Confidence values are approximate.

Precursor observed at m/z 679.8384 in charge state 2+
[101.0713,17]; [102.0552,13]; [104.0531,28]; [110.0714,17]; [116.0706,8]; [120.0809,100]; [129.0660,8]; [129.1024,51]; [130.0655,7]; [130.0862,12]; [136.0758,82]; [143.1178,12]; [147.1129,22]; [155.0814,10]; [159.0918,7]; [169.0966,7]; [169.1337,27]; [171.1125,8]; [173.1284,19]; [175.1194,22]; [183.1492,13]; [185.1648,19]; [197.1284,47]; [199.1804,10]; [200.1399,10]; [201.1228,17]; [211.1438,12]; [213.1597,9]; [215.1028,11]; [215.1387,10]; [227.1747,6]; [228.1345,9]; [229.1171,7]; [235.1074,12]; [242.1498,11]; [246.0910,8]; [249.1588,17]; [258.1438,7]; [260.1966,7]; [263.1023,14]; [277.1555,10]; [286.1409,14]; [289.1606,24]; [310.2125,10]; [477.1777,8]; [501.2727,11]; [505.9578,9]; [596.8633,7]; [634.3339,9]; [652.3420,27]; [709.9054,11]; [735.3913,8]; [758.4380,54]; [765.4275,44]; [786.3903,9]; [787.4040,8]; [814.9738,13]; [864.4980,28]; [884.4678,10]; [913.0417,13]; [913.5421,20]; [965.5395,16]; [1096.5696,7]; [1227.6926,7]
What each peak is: M immonium 104.0531 | F immonium 120.0809 | Y immonium 136.0758 | y1 175.1194 | a2 235.1074 | b2 263.1023 | y2 289.1606 | b4-H2O 477.1777 | y5-H2O 634.3339 | y5 652.3420 | y6 765.4275 | y7 864.4980 | y8 965.5395 | y9 1096.5696
Matches:
#1 FDMTVLSYLNR, highly likely
PTMs: none | Formula: C61H95N15O18S | Precursor mass error: -5.7 ppm | Bonds covered: 7 of 10 | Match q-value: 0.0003 | Neutral mass: 1357.662 Da

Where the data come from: Biological source: Maribacter sp. MAR_2009_72. The study asks how particle-associated Maribacter strains degrade laminarin without a canonical polysaccharide utilization locus. Maribacter sp. MAR_2009_72 was grown on limiting casamino acids alone or with added laminarin, glucose or galactose, in triplicate cultures, and whole-cell proteomes were compared. Experimental condition: strain: MAR_2009_72 (DSM 29384); material: cells; medium: HaHa_100V with 0.3 g/L casamino acids; treatment: galactose; dose: 2 g/L; time: harvest at OD600 0.25. Digestion enzyme: trypsin. The peptide ions were fragmented by HCD; the mass spectrometer was Q Exactive HF.